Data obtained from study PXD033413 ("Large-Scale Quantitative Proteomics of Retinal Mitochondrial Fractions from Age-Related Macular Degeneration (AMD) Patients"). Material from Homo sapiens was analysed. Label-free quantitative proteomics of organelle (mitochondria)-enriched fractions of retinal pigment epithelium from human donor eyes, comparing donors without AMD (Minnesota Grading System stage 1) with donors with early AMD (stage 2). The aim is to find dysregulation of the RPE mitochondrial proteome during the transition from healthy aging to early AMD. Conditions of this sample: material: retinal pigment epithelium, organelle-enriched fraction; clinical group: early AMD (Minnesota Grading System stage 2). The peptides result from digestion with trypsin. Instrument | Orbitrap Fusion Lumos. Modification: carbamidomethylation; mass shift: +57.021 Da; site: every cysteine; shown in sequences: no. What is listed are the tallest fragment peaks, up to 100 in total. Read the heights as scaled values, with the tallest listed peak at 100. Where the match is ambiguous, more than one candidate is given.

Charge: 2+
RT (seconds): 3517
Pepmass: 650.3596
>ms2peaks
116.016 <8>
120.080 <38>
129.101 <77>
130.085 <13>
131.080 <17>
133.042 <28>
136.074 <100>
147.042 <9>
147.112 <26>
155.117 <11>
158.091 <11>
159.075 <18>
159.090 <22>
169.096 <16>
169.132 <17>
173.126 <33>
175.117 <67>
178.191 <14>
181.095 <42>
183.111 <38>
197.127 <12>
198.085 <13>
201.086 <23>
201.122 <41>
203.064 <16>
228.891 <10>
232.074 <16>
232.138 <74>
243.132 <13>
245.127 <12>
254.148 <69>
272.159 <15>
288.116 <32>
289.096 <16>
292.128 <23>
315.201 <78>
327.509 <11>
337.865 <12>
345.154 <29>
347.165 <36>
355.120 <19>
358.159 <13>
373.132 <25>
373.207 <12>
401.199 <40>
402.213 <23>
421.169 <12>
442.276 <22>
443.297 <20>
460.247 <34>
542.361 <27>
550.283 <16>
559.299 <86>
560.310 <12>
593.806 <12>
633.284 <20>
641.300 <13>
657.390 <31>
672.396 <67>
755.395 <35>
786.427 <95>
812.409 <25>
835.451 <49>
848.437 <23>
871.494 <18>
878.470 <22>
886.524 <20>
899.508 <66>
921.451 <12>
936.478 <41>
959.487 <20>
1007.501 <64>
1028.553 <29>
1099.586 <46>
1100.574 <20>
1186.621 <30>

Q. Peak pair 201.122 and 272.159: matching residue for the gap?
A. Observed 71.037, residue mass 71.037, matched to alanine (A).

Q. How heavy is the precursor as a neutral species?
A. It comes to 1298.705 Da, via (m/z − 1.00728) × 2.

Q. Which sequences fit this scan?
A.
- LSAEIEDVKPAK (prob. 0.99)

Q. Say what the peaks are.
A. 129.10 is y1-H2O, 130.09 is y1-NH3, 147.11 is y1, 173.13 is a2, 183.11 is b2-H2O, 201.12 is b2, 254.15 is b3-H2O, 272.16 is b3, 288.12 is int. SAE, 315.20 is y3, 358.16 is int. IED, 373.21 is a4, 401.20 is b4, 443.30 is y4, 542.36 is y5, 593.81 is y11++, 657.39 is y6, 786.43 is y7, 899.51 is y8, 1028.55 is y9, 1099.59 is y10, 1186.62 is y11